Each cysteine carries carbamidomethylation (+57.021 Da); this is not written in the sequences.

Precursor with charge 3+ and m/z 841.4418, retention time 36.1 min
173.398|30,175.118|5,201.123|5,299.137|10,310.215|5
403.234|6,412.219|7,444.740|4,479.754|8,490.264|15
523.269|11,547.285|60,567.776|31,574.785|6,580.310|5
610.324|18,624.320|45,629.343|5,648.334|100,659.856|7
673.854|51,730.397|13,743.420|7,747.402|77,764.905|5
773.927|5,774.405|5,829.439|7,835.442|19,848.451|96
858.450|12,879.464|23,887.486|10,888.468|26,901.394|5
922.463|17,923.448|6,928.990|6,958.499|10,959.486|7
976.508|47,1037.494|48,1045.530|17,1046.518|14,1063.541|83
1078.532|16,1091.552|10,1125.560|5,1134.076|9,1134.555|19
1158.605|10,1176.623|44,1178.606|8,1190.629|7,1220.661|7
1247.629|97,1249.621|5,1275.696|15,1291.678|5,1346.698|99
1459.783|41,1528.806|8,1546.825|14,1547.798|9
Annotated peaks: y1 at 175.118; int. VT at 201.123; int. PIV at 310.215; y3 at 403.234; y9-H2O++ at 479.754; y4 at 490.264; y10-H2O++ at 523.269; y5 at 547.285; b11++ at 567.776; b12++ at 624.320; y12-H2O++ at 629.343; y6 at 648.334; b13++ at 673.854; b14++ at 730.397; y14++ at 743.420; y7 at 747.402; b15-H2O++ at 764.905; precursor-H2O+++ at 835.442; y8 at 848.451; b17-H2O++ at 879.464; b17++ at 888.468; b9 at 922.463; b18-H2O++ at 928.990; y9-H2O at 958.499; y9-NH3 at 959.486; y9 at 976.508; b10 at 1037.494; y10-H2O at 1045.530; y10-NH3 at 1046.518; y10 at 1063.541; y21-NH3++ at 1125.560; y21++ at 1134.076; b11 at 1134.555; y11-H2O at 1158.605; y11 at 1176.623; b12 at 1247.629; y12 at 1275.696; b13 at 1346.698; b14 at 1459.783; b15-H2O at 1528.806; b15 at 1546.825
Proposed sequence: GVVTEDAHIDPIVLSQTVTGSVER
Match confidence: 99%
Modified residues: none; Elemental formula: C108H180N30O39; Calculated mass: 2521.3024 Da; Matched intensity: 86%; Cleavages seen: 15 of 23; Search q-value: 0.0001; Source protein: Dihydrolipoyl dehydrogenase (pdhD1, A0A0D8FUU0); Protein's organism: Ferrimicrobium acidiphilum; Precursor neutral mass: 2521.304 Da; Order not fixed by the main ion series: G1-V3, T4-I9, V22-E23

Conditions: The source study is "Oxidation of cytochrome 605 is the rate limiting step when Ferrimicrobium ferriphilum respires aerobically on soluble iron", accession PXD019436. The biological material was derived from Ferrimicrobium acidiphilum DSM 19497. Proteolytic enzyme: trypsin. Spectra were recorded on Orbitrap Fusion using HCD fragmentation.